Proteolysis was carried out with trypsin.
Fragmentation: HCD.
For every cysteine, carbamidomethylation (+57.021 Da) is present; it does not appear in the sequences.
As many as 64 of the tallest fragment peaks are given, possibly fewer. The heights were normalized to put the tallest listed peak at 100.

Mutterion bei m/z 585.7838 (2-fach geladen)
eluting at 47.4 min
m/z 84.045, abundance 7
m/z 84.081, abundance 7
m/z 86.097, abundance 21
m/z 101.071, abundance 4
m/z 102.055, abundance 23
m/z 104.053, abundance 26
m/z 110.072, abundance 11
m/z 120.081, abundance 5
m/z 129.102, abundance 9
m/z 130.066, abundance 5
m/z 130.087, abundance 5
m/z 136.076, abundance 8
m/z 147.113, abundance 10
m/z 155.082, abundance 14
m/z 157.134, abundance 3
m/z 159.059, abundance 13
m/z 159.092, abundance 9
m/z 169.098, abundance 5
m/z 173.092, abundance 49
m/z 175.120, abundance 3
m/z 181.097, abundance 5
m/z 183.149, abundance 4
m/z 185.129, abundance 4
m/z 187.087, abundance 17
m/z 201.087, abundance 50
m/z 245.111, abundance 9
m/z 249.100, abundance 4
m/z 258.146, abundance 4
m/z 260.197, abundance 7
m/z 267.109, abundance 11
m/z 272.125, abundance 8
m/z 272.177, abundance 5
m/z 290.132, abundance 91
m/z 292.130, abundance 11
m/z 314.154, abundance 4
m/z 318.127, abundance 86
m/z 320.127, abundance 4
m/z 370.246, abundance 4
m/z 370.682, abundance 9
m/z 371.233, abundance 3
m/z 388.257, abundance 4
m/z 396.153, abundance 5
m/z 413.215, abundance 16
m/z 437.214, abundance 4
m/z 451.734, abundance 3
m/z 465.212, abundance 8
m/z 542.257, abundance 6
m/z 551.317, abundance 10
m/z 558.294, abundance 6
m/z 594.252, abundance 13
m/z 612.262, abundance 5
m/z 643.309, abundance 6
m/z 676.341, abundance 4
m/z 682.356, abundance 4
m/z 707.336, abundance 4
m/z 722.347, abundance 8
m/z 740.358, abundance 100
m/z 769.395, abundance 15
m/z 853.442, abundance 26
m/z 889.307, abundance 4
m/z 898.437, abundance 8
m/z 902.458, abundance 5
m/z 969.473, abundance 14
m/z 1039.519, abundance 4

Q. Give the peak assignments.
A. y_1 +K at 147.113; y_3 +HE at 413.215; y_4 +E at 542.257; y_5 +T at 643.309; y_6 +P at 740.358; y_6^2 at 370.682; y_7 +I at 853.442; y_8 +W at 1039.519; b_2 +MW at 318.127; y_1-H2O at 129.102; y_1-NH3 at 130.087; y_2-H2O at 258.146; y_6-H2O at 722.347; a_2 at 290.132; internal-EH-H2O at 249.100; internal-EH at 267.109; internal-EHE at 396.153; internal-PTEH at 465.212; internal-PTEHE at 594.252; imm E-H2O at 84.045; imm K-NH3 at 84.081; imm L/I at 86.097; imm E at 102.055; imm M at 104.053; imm H at 110.072; imm W at 159.092

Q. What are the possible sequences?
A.
1. MWIPTEHEK	secure, 99%